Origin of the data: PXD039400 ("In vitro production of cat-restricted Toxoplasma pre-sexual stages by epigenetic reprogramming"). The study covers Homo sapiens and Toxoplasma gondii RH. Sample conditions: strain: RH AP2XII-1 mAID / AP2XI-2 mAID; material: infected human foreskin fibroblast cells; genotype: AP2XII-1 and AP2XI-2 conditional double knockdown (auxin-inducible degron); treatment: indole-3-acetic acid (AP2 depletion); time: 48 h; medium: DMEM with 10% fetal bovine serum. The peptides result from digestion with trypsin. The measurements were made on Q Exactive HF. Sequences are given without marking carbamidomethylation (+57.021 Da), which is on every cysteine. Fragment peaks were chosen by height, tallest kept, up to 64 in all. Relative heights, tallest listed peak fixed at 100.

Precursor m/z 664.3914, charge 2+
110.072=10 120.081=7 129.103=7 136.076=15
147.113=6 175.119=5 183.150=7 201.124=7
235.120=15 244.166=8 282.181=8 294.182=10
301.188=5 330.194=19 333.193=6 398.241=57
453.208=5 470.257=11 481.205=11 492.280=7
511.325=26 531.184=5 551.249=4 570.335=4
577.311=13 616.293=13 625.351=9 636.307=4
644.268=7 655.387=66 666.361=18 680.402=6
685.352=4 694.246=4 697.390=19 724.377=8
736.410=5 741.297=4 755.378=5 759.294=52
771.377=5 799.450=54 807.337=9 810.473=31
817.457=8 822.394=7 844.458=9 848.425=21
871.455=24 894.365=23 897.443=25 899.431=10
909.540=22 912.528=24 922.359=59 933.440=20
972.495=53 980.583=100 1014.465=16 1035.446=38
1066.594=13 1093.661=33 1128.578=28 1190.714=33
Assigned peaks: 147.113 y1, 244.166 y2, 301.188 y3, 398.241 y4, 511.325 y5, 697.390 y7, 810.473 y8, 909.540 y9, 980.583 y10, 1093.661 y11, 1190.714 y12, 235.120 b2, 817.457 b8, 129.103 y1-18, 330.194 b3-18, 799.450 b8-18, 912.528 b9-18, 655.387 parent-18^2+, 282.181 internal PIA, 110.072 H immonium
Suggested sequence: HPIAVLADLPGPK - 99%
Modifications: none; Error: +1.7 ppm; Share of listed intensity explained: 47%; Bond coverage: 11 of 12; Source protein: pyruvate kinase (BN1205_105190, B6KVA2); Stretches of unproven order: A7-D8